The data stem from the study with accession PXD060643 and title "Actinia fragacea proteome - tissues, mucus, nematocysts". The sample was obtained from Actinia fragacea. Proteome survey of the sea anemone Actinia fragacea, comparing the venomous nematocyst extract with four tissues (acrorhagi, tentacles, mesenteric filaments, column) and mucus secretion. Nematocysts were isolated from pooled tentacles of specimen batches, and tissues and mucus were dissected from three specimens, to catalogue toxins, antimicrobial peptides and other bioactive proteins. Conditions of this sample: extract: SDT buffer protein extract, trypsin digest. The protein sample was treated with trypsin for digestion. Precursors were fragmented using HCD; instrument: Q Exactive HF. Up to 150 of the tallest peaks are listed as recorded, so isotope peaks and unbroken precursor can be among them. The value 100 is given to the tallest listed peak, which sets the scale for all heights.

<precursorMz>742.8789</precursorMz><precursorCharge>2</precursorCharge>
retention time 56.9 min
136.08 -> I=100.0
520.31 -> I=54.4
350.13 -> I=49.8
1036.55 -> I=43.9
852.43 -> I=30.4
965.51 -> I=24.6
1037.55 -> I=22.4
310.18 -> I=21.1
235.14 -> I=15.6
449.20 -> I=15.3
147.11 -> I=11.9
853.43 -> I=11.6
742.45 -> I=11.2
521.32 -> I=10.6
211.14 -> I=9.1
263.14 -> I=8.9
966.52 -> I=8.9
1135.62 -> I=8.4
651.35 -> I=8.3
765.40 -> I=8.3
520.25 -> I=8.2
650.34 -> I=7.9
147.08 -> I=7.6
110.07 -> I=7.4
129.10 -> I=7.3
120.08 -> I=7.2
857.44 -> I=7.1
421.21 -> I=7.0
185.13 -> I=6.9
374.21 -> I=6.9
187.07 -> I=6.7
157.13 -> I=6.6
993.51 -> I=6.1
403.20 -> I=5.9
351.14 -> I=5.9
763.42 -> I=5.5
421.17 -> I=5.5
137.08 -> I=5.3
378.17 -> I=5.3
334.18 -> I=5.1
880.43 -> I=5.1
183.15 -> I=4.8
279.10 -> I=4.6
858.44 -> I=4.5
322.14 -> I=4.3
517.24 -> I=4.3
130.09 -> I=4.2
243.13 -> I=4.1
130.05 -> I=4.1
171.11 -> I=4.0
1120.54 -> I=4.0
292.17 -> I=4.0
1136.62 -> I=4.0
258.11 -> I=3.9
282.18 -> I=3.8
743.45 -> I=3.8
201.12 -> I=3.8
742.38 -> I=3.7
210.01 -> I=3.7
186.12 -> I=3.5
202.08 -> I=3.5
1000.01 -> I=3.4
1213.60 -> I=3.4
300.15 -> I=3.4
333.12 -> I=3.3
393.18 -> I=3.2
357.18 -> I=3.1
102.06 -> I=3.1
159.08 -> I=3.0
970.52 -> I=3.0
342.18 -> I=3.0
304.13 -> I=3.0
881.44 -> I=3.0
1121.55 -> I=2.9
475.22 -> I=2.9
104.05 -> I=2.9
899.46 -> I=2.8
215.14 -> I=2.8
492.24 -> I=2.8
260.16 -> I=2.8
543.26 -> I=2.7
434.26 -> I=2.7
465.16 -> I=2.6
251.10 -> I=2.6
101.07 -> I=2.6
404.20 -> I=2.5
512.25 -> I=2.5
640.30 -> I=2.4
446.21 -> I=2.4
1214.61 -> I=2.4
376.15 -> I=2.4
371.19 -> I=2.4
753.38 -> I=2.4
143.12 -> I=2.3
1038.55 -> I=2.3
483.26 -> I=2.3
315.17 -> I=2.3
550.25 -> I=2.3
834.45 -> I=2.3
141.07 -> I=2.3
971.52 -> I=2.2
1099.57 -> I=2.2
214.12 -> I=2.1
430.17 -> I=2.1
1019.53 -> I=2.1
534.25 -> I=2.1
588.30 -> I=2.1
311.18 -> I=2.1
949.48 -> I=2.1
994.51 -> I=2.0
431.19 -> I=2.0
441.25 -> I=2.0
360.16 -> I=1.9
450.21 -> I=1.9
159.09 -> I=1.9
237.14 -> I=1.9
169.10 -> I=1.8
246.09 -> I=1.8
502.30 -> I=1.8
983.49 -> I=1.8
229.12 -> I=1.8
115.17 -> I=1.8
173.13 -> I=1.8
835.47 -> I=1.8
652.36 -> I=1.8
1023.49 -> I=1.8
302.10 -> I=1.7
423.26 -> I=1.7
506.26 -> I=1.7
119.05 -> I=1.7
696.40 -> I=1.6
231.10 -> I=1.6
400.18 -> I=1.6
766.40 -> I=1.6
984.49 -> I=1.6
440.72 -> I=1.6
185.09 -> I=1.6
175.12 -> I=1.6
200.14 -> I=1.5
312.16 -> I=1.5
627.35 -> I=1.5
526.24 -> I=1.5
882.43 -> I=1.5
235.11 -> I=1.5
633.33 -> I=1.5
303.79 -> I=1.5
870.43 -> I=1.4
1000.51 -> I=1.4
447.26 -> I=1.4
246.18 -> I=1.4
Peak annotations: 104.05: immonium M; 129.10: y1-18; 130.09: y1-17; 136.08: immonium Y; 137.08: immonium Y isotope; 143.12: int(VA-28); 147.11: y1; 157.13: int(AL-28); 159.08: a2; 171.11: int(VA); 173.13: int(LS-28); 183.15: int(PI-28); 185.13: int(AL); 187.07: b2; 201.12: int(LS); 202.08: int(SN); 211.14: int(PI); 235.14: int(YV-28); 246.09: int(NM); 251.10: int(DY-28); 263.14: int(YV); 279.10: int(DY); 292.17: y2-18; 310.18: y2; 311.18: y2 isotope; 315.17: int(LSN); 322.14: a3; 333.12: int(SNM); 334.18: int(YVA); 350.13: b3; 351.14: b3 isotope; 374.21: int(PIY); 378.17: int(DYV); 421.21: a4; 423.26: y3; 430.17: int(SNMP); 431.19: b4-18; 446.21: int(LSNM); 447.26: int(YVAL); 449.20: b4; 450.21: b4 isotope; 483.26: y8^2; 492.24: a5; 502.30: y4-18; 520.25: b5; 520.31: y4; 521.32: y4 isotope; 651.35: y5; 652.36: y5 isotope; 765.40: y6; 766.40: y6 isotope; 852.43: y7; 853.43: y7 isotope; 965.51: y8; 966.52: y8 isotope; 1019.53: y9-17; 1036.55: y9; 1037.55: y9 isotope; 1038.55: y9 2nd isotope; 1135.62: y10; 1136.62: y10 isotope
Call: ADYVALSNMPIYK (secure)
Chemical formula: C68H105N15O20S | Cleavages seen: 11 of 12 | Protein match: Aminopeptidase (LOC116287513, A0A6P8H0U5) | Measured neutral mass: 1483.743 Da